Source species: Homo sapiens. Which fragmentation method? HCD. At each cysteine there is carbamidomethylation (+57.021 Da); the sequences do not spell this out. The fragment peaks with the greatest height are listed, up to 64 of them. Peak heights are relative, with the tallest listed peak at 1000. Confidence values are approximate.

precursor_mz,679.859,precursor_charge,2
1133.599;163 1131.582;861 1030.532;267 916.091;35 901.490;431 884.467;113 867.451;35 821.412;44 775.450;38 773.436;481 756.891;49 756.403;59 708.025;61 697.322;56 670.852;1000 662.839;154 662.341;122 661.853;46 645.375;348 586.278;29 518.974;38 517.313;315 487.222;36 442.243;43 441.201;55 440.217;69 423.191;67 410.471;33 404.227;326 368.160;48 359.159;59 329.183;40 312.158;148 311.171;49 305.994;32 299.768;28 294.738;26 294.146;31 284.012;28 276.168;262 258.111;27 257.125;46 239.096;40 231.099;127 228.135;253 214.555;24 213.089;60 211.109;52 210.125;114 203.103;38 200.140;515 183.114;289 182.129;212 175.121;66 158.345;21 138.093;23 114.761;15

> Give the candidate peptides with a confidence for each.
QVTEQQQLQTR (secure, 99%)

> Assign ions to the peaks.
175.121 y1 | 276.168 y2 | 404.227 y3 | 517.313 y4 | 645.375 y5 | 773.436 y6 | 901.490 y7 | 1030.532 y8 | 1131.582 y9 | 228.135 b2 | 329.183 b3 | 756.403 y6-NH3 | 884.467 y7-NH3 | 442.243 y7-H2O++ | 210.125 b2-H2O | 211.109 b2-NH3 | 311.171 b3-H2O | 312.158 b3-NH3 | 440.217 b4-H2O | 441.201 b4-NH3 | 697.322 b6-NH3 | 200.140 a2 | 670.852 p-H2O++ | 203.103 int TE-CO | 213.089 int TE-H2O | 231.099 int TE | 257.125 int QQ | 258.111 int EQ | 359.159 int TEQ

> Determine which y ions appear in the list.
y1, y2, y3, y4, y5, y6, y7, y8 and y9.

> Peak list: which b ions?
b2 and b3.